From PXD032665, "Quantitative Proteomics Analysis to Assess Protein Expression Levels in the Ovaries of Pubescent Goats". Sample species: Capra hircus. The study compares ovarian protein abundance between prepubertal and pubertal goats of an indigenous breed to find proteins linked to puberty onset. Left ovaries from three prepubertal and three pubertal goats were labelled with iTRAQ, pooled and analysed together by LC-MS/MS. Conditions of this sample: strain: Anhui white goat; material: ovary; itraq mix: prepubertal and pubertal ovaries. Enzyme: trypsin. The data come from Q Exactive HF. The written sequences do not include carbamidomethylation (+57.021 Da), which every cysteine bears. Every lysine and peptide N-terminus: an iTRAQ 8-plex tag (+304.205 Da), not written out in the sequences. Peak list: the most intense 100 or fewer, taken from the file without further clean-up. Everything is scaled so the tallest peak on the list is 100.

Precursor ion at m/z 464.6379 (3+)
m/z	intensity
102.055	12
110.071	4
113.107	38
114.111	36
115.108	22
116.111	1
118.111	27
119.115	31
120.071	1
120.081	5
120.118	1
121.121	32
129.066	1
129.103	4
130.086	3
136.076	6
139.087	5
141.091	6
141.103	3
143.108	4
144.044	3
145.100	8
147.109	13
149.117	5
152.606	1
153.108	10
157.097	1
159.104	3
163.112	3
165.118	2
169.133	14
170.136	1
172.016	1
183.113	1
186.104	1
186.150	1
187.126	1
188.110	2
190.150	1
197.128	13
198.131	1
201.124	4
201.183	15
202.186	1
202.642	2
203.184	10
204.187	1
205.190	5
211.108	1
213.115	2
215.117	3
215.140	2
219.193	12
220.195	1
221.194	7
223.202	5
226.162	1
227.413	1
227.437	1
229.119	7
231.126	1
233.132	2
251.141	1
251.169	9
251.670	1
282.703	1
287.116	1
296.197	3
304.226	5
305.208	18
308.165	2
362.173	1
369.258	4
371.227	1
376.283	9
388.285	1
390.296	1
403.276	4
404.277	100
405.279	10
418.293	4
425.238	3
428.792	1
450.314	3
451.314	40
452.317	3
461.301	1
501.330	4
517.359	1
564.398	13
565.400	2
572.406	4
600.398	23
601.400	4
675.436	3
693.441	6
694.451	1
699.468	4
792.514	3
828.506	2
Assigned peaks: [(451.314, "y1 +K"), (226.162, "y1++"), (564.398, "y2 +I"), (282.703, "y2++"), (693.441, "y3 +E"), (792.514, "y4 +V"), (404.277, "b1 +V"), (501.330, "b2 +P"), (600.398, "b3 +V"), (699.468, "b4 +V"), (828.506, "b5 +E"), (675.436, "y3-H2O"), (376.283, "a1"), (572.406, "a3"), (169.133, "int. PV-CO"), (197.128, "int. PV"), (201.124, "int. VE-CO"), (211.108, "int. VE-H2O"), (229.119, "int. VE"), (296.197, "int. PVV"), (425.238, "int. PVVE"), (102.055, "Imm-E"), (305.208, "whole tag"), (113.107, "reporter ion"), (114.111, "reporter ion"), (115.108, "reporter ion"), (116.111, "reporter ion"), (118.111, "reporter ion"), (119.115, "reporter ion"), (120.118, "reporter ion"), (121.121, "reporter ion"), (170.136, "int. PV-CO isotope"), (198.131, "int. PV isotope"), (405.279, "b1 isotope"), (452.317, "y1 isotope"), (565.400, "y2 isotope"), (601.400, "b3 isotope"), (694.451, "y3 isotope")]
Top candidate: VPVVEIK
Assignment confidence: very high
Formula: C51[13C]14H114N14[15N]2O16; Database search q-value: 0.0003; From protein: Vacuolar protein sorting 13 homolog C (VPS13C, A0A452FH58); Organism: Capra hircus